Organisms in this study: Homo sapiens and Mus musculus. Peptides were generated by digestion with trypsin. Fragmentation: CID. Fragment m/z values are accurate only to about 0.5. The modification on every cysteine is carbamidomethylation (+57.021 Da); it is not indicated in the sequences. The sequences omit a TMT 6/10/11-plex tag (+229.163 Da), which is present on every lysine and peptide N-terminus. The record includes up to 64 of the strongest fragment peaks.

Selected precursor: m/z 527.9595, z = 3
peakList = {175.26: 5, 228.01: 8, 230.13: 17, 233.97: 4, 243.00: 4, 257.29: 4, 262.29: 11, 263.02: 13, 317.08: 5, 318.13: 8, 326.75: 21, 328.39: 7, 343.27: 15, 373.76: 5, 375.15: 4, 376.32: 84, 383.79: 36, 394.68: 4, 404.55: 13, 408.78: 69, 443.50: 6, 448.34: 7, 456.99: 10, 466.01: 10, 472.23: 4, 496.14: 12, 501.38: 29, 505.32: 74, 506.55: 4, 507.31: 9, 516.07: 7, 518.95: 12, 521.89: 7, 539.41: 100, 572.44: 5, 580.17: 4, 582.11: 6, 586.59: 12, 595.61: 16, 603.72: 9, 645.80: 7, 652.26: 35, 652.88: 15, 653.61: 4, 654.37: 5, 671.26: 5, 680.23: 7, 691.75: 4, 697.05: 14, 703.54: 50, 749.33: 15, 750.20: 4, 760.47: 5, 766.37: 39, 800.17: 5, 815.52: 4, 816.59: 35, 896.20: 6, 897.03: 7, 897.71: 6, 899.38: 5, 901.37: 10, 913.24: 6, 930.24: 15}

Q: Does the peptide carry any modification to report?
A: Negative.

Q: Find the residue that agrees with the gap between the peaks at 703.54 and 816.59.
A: Peak-to-peak difference 113.05; matches leucine or isoleucine (L/I), residue mass 113.08.

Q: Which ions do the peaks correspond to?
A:
b1: 317.08
y3²⁺: 326.75
b6-H2O²⁺: 343.27
y1: 376.32
y4²⁺: 383.79
b7²⁺: 408.78
b8-H2O²⁺: 456.99
b8²⁺: 466.01
y2: 505.32
b9²⁺: 539.41
b10²⁺: 603.72
y3: 652.26
b6: 703.54
y4-NH3: 749.33
y4-NH3 isotope: 750.20
y4: 766.37
b7: 816.59

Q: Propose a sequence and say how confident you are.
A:
1) SGGNTGINFEK (confidence 0.99)

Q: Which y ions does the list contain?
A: y1, y2, y3 and y4.

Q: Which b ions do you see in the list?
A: b1, b6, b7, b8, b9 and b10.